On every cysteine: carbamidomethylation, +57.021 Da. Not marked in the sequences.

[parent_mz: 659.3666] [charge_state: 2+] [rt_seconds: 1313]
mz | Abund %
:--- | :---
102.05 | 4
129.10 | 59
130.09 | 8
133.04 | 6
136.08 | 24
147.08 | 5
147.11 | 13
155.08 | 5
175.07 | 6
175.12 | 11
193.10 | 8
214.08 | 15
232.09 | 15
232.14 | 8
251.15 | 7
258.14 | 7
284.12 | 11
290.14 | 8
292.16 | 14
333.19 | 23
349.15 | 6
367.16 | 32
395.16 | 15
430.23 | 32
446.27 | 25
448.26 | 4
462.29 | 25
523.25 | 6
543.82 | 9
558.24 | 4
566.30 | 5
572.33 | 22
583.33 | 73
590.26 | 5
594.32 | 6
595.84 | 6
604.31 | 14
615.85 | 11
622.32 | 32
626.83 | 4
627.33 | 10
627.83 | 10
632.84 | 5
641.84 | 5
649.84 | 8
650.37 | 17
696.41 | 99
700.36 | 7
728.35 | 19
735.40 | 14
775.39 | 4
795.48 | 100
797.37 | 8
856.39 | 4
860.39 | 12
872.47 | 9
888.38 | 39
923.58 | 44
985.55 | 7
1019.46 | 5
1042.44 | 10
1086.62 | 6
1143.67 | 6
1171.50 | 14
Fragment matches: 175.12 = y1 +R | 232.14 = y2 +G | 333.19 = y3 +T | 446.27 = y4 +I | 583.33 = y5 +H | 696.41 = y6 +I | 795.48 = y7 +V | 923.58 = y8 +K | 462.29 = y8(2+) | 543.82 = y9(2+) +Y | 1143.67 = y10 +G | 572.33 = y10(2+) | 615.85 = y11(2+) +S | 175.07 = b2 +SS | 232.09 = b3 +G | 395.16 = b4 +Y | 523.25 = b5 +K | 622.32 = b6 +V | 735.40 = b7 +I | 872.47 = b8 +H | 985.55 = b9 +I | 566.30 = y5-NH3 | 214.08 = b3-H2O | 604.31 = b6-H2O | 147.08 = a2 | 367.16 = a4 | 594.32 = a6 | 251.15 = int(IH) | 292.16 = int(YK) | 448.26 = int(GYKV) | 136.08 = Y immonium
Shortlist:
  SSGYKVIHITGR (prob. 0.99)
Modifications: none | Elemental formula: C58H96N18O17 | Precursor error: -1.1 ppm | Cleavages seen: 11 of 11 | Residues whose order the peaks leave open: none

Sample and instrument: Conditions of this sample: run type: standard. The method of fragmentation was HCD. The peptides are synthetic standards.